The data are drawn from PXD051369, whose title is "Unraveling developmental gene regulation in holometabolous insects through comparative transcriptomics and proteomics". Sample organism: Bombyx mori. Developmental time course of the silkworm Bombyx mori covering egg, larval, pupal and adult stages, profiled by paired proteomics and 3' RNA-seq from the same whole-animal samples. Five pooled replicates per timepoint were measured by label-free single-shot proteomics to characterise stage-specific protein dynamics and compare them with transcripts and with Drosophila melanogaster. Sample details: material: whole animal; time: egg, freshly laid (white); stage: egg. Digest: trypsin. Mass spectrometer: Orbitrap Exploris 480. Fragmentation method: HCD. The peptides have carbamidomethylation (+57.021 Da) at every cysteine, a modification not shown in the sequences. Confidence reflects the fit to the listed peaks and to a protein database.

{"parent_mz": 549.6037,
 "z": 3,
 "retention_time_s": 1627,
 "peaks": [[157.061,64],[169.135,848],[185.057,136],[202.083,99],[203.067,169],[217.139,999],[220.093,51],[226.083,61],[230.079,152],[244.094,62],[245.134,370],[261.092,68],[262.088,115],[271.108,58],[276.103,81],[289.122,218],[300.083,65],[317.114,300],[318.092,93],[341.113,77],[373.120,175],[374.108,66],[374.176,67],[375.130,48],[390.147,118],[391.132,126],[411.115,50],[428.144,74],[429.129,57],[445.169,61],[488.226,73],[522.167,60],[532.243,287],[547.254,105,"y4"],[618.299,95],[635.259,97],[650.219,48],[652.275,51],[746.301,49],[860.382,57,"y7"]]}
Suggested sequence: KSSHTFVNQAEENR (60%); or none of these (40%)
Neutral mass: 1645.789 Da